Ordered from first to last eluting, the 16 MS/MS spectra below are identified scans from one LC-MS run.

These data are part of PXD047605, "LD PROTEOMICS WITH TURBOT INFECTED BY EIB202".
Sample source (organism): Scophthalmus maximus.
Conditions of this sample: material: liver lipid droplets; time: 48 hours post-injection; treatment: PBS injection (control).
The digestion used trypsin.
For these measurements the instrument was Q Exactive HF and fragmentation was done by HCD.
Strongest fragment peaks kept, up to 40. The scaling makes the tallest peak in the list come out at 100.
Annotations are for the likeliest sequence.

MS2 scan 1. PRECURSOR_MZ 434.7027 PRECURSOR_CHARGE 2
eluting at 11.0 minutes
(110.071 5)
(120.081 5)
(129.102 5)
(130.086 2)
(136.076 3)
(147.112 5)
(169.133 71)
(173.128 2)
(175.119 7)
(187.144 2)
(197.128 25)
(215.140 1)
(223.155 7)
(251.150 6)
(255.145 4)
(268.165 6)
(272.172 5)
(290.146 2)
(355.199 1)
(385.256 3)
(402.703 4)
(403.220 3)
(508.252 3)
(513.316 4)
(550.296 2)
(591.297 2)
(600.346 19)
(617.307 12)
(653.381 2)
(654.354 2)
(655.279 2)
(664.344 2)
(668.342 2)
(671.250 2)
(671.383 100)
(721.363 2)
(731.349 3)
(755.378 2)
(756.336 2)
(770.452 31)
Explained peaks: 120.08 -> immonium F, 175.12 -> y1, 290.15 -> y2, 402.70 -> precursor-CH4SO(2+), 550.30 -> y4, 664.34 -> y5, 721.36 -> y6
Top candidate: M[+15.9949]GNFIDR 0.90
PTMs: oxidation on M1; Calculated mass: 867.3909 Da; Precursor neutral mass: 867.391 Da

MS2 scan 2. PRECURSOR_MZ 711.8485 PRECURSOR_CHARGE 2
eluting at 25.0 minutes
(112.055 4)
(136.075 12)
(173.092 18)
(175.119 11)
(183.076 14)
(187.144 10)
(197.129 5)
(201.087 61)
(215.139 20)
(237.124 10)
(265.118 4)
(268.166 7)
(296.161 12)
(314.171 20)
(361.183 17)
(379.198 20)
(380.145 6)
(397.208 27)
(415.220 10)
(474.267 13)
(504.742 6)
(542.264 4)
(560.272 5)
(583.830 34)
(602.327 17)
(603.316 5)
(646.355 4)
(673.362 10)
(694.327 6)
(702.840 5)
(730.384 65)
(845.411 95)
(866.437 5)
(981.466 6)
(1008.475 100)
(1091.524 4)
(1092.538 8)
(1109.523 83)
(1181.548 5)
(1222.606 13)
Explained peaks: 136.08 -> immonium Y, 173.09 -> a2, 175.12 -> y1, 183.08 -> b2-H2O, 187.14 -> int. LT-CO, 197.13 -> int. LT-H2O, 201.09 -> b2, 215.14 -> int. LT, 237.12 -> int. TY-CO, 265.12 -> int. TY, 296.16 -> b3-H2O, 314.17 -> b3, 361.18 -> y3, 380.15 -> int. TYD, 397.21 -> b4-H2O, 415.22 -> b4, 474.27 -> y4, 504.74 -> y9(2+), 560.27 -> b5-H2O, 602.33 -> y5, 673.36 -> y6, 702.84 -> precursor-H2O(2+), 730.38 -> y7, 845.41 -> y8, 1008.48 -> y9, 1109.52 -> y10, 1222.61 -> y11
Top candidate: EALTYDGAQLGER 0.99
PTMs: none; Calculated mass: 1421.6787 Da; Precursor neutral mass: 1421.682 Da
Probable co-eluting peptide: ELAEDGYSGVEVR (2+, m/z 712.34): 646.36 -> y6, 866.44 -> y8, 981.47 -> y9, 1181.55 -> y11

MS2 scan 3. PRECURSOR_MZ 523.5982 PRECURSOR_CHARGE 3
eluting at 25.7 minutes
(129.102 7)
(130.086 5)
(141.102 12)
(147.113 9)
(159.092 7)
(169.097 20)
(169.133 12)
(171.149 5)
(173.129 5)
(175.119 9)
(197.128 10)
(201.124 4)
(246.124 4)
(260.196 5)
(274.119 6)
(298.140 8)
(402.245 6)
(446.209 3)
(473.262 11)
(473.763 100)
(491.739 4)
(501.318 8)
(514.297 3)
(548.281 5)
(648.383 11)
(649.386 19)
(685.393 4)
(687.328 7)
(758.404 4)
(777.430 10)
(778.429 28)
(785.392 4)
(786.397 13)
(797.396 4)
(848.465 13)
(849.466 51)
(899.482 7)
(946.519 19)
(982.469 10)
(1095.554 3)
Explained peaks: 159.09 -> immonium W, 173.13 -> a2, 175.12 -> y1, 201.12 -> b2, 491.74 -> y8(2+), 548.28 -> y9(2+), 797.40 -> y6, 982.47 -> y8, 1095.55 -> y9
Top candidate: LSSWLGQQEDIHR 0.90
PTMs: none; Calculated mass: 1567.7743 Da; Precursor neutral mass: 1567.773 Da
Probable co-eluting peptide: VPAEFVVQR (2+, m/z 522.80): 197.13 -> b2, 402.25 -> y3, 501.32 -> y4, 648.38 -> y5, 777.43 -> y6, 848.47 -> y7

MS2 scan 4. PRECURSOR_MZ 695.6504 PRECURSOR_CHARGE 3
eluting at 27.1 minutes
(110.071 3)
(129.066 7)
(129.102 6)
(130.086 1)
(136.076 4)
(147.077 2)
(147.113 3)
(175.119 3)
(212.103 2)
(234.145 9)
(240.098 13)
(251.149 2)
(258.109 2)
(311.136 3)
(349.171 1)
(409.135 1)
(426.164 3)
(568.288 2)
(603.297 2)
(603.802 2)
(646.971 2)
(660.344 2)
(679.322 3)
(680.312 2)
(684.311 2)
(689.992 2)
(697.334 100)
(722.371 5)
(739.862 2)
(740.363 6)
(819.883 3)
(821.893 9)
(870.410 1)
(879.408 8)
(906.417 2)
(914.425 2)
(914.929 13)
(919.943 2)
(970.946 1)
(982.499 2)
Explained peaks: 110.07 -> immonium H, 129.10 -> y1-H2O, 130.09 -> y1-NH3, 136.08 -> immonium Y, 147.11 -> y1, 234.15 -> y2, 240.10 -> b2-H2O, 258.11 -> b2, 311.14 -> b3-H2O, 349.17 -> y3, 426.16 -> b4-H2O, 603.30 -> y10(2+), 603.80 -> y10(2+) M+1, 722.37 -> y6, 739.86 -> y12(2+), 914.43 -> y15(2+)
Top candidate: EQADYC[+57.0215]LSHMKPYLDSK 0.90
PTMs: carbamidomethylation on C6; Calculated mass: 2083.9343 Da; Precursor neutral mass: 2083.929 Da

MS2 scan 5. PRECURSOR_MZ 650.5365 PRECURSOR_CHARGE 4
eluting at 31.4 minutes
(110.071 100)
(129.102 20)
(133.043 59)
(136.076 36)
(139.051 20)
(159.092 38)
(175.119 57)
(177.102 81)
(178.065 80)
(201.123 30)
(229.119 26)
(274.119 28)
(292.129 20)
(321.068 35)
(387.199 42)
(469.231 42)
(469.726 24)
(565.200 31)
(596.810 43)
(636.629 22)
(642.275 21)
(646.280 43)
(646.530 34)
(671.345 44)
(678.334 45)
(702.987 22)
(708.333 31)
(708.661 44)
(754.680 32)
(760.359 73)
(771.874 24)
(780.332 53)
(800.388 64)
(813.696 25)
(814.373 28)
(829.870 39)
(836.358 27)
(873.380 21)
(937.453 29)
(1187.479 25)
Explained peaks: 110.07 -> immonium H, 133.04 -> a1, 136.08 -> immonium Y, 159.09 -> immonium W, 175.12 -> y1, 201.12 -> int. VT, 321.07 -> b2, 387.20 -> y3, 469.23 -> y8(2+), 596.81 -> y11(2+), 636.63 -> y16(3+), 646.28 -> precursor-NH3(4+), 646.53 -> precursor-NH3(4+) M+1, 671.35 -> y6, 678.33 -> y12(2+), 708.33 -> y18(3+), 708.66 -> y18(3+) M+1, 760.36 -> y20(3+), 800.39 -> y7, 813.70 -> y21(3+), 937.45 -> y8
Top candidate: C[+57.0215]C[+57.0215]GVTNHNDWYAALHENAVPDR 0.99
PTMs: carbamidomethylation on C1 and carbamidomethylation on C2; Calculated mass: 2598.1128 Da; Precursor neutral mass: 2598.117 Da

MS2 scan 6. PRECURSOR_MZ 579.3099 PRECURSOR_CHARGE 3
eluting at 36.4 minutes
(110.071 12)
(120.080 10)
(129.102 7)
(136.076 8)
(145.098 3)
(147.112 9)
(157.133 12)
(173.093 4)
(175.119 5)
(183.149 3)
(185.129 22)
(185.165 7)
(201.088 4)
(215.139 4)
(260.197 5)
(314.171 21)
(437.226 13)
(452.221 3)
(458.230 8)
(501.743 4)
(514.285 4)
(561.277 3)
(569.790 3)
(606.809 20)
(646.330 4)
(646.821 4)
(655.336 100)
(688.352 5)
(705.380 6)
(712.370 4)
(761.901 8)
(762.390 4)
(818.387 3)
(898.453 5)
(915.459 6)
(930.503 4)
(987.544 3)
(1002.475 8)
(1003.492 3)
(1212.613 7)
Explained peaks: 110.07 -> immonium H, 136.08 -> immonium Y, 157.13 -> a2, 173.09 -> int. AE-CO, 175.12 -> y1, 185.13 -> b2, 201.09 -> int. AE, 314.17 -> b3, 452.22 -> y4, 501.74 -> y9(2+), 606.81 -> y11(2+), 646.33 -> y12-H2O(2+), 646.82 -> y12-NH3(2+), 655.34 -> y12(2+), 688.35 -> y6, 1002.48 -> y9, 1212.61 -> y11
Top candidate: IAELPPINAEHVGGYR 0.99
PTMs: none; Calculated mass: 1734.9053 Da; Precursor neutral mass: 1734.908 Da

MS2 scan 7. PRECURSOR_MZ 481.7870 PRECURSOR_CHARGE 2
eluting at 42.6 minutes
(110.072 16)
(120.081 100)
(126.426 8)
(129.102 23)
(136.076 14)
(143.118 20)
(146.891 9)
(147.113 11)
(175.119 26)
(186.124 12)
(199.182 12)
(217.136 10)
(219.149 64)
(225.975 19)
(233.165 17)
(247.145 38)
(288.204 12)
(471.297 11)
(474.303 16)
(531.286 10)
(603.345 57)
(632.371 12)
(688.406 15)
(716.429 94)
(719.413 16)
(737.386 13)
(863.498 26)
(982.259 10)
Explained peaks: 120.08 -> immonium F, 175.12 -> y1, 219.15 -> a2, 247.15 -> b2, 288.20 -> y2, 474.30 -> y4, 603.35 -> y5, 716.43 -> y6, 863.50 -> y7
Top candidate: VFIESVIR 0.99
PTMs: none; Calculated mass: 961.5597 Da; Precursor neutral mass: 961.559 Da

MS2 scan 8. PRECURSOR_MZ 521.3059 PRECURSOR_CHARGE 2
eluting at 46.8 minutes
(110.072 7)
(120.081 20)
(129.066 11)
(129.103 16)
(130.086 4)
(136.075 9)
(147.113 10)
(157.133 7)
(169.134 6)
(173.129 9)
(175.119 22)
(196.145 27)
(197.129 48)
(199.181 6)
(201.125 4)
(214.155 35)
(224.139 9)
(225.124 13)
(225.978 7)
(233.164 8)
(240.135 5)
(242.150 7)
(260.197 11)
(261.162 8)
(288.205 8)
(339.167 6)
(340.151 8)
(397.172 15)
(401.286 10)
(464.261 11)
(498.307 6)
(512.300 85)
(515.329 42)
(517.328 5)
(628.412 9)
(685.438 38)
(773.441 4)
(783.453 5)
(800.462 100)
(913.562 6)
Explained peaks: 175.12 -> y1, 214.16 -> a2, 224.14 -> b2-H2O, 225.12 -> b2-NH3, 242.15 -> b2, 288.21 -> y2, 339.17 -> b3-H2O, 340.15 -> b3-NH3, 397.17 -> b4-NH3, 401.29 -> y3, 498.31 -> y4-NH3, 512.30 -> precursor-H2O(2+), 515.33 -> y4, 628.41 -> y5, 685.44 -> y6, 800.46 -> y7, 913.56 -> y8
Top candidate: QIDGLNLLR 0.99
PTMs: none; Calculated mass: 1040.5978 Da; Precursor neutral mass: 1040.597 Da

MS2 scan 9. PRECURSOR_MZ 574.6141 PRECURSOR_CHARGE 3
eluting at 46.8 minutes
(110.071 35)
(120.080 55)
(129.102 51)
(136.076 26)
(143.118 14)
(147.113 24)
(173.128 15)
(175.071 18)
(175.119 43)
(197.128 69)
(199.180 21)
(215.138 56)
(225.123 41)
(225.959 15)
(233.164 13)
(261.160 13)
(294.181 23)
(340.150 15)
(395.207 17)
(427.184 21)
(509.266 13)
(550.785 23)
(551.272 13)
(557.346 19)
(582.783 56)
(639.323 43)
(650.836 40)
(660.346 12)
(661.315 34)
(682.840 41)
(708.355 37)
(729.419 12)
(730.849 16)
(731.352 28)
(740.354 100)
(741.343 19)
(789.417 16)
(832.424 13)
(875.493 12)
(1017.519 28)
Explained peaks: 175.12 -> y1, 215.14 -> a2, 225.12 -> b2-H2O, 340.15 -> b3-H2O, 395.21 -> y6(2+), 427.18 -> b4-H2O, 509.27 -> y8(2+), 550.79 -> y9-CH4SO(2+), 582.78 -> y9(2+), 639.32 -> y10(2+), 650.84 -> y11-CH4SO(2+), 661.32 -> y5, 682.84 -> y11(2+), 708.36 -> y12-CH4SO(2+), 731.35 -> y12-H2O(2+), 740.35 -> y12(2+), 789.42 -> y6, 1017.52 -> y8
Top candidate: ELDSLM[+15.9949]DIKEELDR 0.99
PTMs: oxidation on M6; Calculated mass: 1720.8189 Da; Precursor neutral mass: 1720.820 Da

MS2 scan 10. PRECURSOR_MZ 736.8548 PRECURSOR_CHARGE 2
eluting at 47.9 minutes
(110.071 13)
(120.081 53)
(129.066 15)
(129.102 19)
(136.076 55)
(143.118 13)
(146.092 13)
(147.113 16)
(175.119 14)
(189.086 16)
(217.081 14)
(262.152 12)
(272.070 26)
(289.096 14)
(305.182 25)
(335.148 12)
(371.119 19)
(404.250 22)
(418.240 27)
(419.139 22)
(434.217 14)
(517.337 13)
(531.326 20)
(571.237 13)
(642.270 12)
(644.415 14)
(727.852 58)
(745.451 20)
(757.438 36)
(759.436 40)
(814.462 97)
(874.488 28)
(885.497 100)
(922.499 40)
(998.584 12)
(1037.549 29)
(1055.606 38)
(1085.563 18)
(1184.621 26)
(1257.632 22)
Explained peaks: 120.08 -> immonium F, 129.10 -> y1-H2O, 136.08 -> immonium Y, 147.11 -> y1, 272.07 -> b2-NH3, 289.10 -> b2, 305.18 -> y3, 404.25 -> y4, 419.14 -> b3-NH3, 517.34 -> y5, 727.85 -> precursor-H2O(2+), 745.45 -> y7, 874.49 -> y8, 1037.55 -> y9, 1184.62 -> y10
Top candidate: QC[+57.0215]FYEDIIVGTK 0.99
PTMs: carbamidomethylation on C2; Calculated mass: 1471.7017 Da; Precursor neutral mass: 1471.695 Da

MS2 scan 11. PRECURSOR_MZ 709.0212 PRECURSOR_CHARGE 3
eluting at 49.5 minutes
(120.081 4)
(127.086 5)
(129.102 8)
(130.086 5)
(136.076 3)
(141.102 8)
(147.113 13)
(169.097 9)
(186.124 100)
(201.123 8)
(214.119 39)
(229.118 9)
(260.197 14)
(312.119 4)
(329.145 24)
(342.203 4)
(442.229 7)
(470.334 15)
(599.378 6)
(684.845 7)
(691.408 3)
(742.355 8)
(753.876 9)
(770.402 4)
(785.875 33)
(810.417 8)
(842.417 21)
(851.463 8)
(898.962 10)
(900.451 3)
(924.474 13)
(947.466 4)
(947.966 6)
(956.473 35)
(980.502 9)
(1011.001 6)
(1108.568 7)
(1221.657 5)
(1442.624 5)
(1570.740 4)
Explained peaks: 129.10 -> y1-H2O, 130.09 -> y1-NH3, 147.11 -> y1, 186.12 -> a2, 201.12 -> int. LS, 214.12 -> b2, 229.12 -> int. DL, 260.20 -> y2, 312.12 -> b3-NH3, 329.15 -> b3, 342.20 -> int. DLL, 442.23 -> b4, 470.33 -> y4, 599.38 -> y5, 684.85 -> y11(2+), 742.36 -> y12(2+), 753.88 -> y13-CH4SO(2+), 785.88 -> y13(2+), 810.42 -> y14-CH4SO(2+), 842.42 -> y14(2+), 851.46 -> y7, 898.96 -> y15(2+), 924.47 -> y16-CH4SO(2+), 947.47 -> y16-H2O(2+), 947.97 -> y16-NH3(2+), 956.47 -> y16(2+), 980.50 -> y8, 1108.57 -> y9, 1221.66 -> y10, 1570.74 -> y13
Top candidate: NVDLLSDM[+15.9949]LQEHDEPILK 0.99
PTMs: oxidation on M8; Calculated mass: 2124.0409 Da; Precursor neutral mass: 2124.042 Da

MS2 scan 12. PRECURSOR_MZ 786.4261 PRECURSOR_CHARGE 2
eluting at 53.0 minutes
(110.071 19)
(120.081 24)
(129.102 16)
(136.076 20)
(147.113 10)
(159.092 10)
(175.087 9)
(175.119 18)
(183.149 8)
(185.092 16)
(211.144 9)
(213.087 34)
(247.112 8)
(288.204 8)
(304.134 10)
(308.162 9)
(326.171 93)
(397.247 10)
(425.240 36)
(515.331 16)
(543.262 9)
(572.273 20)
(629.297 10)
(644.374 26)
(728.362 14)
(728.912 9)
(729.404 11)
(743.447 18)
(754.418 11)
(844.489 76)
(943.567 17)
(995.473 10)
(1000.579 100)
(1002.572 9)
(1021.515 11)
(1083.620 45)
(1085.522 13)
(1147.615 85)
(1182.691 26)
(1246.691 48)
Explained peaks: 175.12 -> y1, 183.15 -> int. PI-CO, 185.09 -> a2, 211.14 -> int. PI, 213.09 -> b2, 247.11 -> int. VM[+15.9949], 288.20 -> y2, 304.13 -> int. VM[+15.9949]G, 308.16 -> b3-H2O, 326.17 -> b3, 397.25 -> a4, 425.24 -> b4, 515.33 -> y5, 572.27 -> b5, 629.30 -> b6, 644.37 -> y6, 728.36 -> b7, 728.91 -> y14(2+), 743.45 -> y7, 844.49 -> y8, 943.57 -> y9, 1000.58 -> y10, 1083.62 -> y11-CH4SO, 1147.62 -> y11, 1182.69 -> y12-CH4SO, 1246.69 -> y12
Top candidate: DPIVM[+15.9949]GVTVEAGVLR 0.99
PTMs: oxidation on M5; Calculated mass: 1570.8389 Da; Precursor neutral mass: 1570.838 Da

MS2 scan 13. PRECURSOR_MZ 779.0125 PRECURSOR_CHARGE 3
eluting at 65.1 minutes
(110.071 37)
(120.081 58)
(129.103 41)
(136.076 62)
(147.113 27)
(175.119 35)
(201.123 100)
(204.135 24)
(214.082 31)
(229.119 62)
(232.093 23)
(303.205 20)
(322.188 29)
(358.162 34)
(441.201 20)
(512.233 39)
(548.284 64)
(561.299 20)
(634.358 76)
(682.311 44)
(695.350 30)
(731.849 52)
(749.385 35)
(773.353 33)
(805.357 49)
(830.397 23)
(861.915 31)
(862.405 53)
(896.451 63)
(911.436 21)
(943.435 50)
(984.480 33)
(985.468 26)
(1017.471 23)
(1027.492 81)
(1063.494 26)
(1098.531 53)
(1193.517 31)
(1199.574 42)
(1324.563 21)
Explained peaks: 110.07 -> immonium H, 120.08 -> immonium F, 136.08 -> immonium Y, 175.12 -> y1, 214.08 -> b3-H2O, 232.09 -> b3, 322.19 -> y2, 548.28 -> y4, 682.31 -> y11(2+), 695.35 -> y5, 731.85 -> y12(2+), 805.36 -> y13(2+), 861.92 -> y14(2+), 911.44 -> y15-CH4SO(2+), 943.44 -> y15(2+), 1193.52 -> y9
Top candidate: SSGAM[+15.9949]YLM[+15.9949]VGIDMDHFPEFR 0.99
PTMs: oxidation on M5 and oxidation on M8; Calculated mass: 2334.0119 Da; Precursor neutral mass: 2334.016 Da
Probable co-eluting peptide: DLETAMFDPSFVGK (2+, m/z 778.87): 147.11 -> y1, 204.14 -> y2, 229.12 -> b2, 303.21 -> y3, 358.16 -> b3, 634.36 -> y6, 749.39 -> y7, 896.45 -> y8, 1027.49 -> y9, 1098.53 -> y10, 1199.57 -> y11

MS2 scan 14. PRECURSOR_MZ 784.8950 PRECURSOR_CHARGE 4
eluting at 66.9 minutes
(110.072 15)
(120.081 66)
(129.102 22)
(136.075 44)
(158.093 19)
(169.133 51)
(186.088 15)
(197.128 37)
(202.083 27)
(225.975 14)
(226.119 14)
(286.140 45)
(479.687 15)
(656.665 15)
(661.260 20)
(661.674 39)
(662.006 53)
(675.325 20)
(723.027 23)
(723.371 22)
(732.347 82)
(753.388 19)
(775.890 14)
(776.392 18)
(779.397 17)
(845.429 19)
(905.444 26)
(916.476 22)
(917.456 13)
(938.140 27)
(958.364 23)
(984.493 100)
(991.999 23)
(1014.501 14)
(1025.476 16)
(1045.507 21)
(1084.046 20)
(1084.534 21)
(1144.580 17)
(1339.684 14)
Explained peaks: 110.07 -> immonium H, 120.08 -> immonium F, 136.08 -> immonium Y, 158.09 -> y1-NH3, 226.12 -> b3, 675.33 -> y6, 732.35 -> y7, 775.89 -> y14(2+), 776.39 -> y14(2+) M+1, 845.43 -> y8, 916.48 -> y9, 938.14 -> y25(3+), 1045.51 -> y10, 1144.58 -> y11
Top candidate: GAPVVASFPHFYLAEDKYVEAIGGMSPQR 0.90
PTMs: none; Calculated mass: 3135.5488 Da; Precursor neutral mass: 3135.551 Da

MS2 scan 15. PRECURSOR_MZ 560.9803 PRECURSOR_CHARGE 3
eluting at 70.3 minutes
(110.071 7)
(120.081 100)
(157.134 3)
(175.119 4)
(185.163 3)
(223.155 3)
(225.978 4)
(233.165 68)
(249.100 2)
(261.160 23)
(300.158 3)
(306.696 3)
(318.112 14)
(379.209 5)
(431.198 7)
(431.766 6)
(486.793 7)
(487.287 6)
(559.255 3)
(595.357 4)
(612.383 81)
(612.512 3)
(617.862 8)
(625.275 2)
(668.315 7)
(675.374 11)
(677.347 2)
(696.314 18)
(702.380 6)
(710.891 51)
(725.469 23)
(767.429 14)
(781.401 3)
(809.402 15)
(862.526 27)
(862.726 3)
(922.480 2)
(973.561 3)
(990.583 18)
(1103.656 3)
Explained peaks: 110.07 -> immonium H, 120.08 -> immonium F, 175.12 -> y1, 233.17 -> a2, 261.16 -> b2, 300.16 -> int. LAD, 306.70 -> y5(2+), 318.11 -> int. ADM, 379.21 -> int. IQH, 431.20 -> int. LADM, 431.77 -> y7(2+), 487.29 -> y8-NH3(2+), 595.36 -> y5-NH3, 612.38 -> y5, 617.86 -> y10(2+), 675.37 -> y11(2+), 702.38 -> y12-NH3(2+), 710.89 -> y12(2+), 725.47 -> y6, 767.43 -> y13(2+), 862.53 -> y7, 973.56 -> y8-NH3, 990.58 -> y8
Top candidate: FLADMIQHIPLNLR 0.99
PTMs: none; Calculated mass: 1679.9181 Da; Precursor neutral mass: 1679.919 Da

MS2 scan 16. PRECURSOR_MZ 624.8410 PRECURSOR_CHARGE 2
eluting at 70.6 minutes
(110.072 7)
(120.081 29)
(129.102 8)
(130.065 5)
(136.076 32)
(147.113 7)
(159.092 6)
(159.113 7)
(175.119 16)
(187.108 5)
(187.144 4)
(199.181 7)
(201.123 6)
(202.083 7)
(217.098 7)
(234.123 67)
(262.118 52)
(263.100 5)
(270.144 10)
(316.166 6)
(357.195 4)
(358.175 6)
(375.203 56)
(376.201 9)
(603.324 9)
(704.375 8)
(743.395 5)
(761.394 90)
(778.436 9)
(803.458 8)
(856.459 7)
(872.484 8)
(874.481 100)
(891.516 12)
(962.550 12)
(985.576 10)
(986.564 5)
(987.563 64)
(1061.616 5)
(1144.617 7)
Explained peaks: 120.08 -> immonium F, 159.09 -> immonium W, 175.12 -> y1, 234.12 -> a2, 262.12 -> b2, 357.20 -> b3-H2O, 358.18 -> b3-NH3, 375.20 -> b3, 603.32 -> y4, 704.38 -> y5, 761.39 -> y6, 856.46 -> y7-H2O, 874.48 -> y7, 987.56 -> y8
Top candidate: NFLLGTWLER 0.99
PTMs: none; Calculated mass: 1247.6663 Da; Precursor neutral mass: 1247.667 Da
Probable co-eluting peptide: STVAIFEILEK (2+, m/z 625.36): 147.11 -> y1, 778.44 -> y6, 891.52 -> y7, 962.55 -> y8, 1061.62 -> y9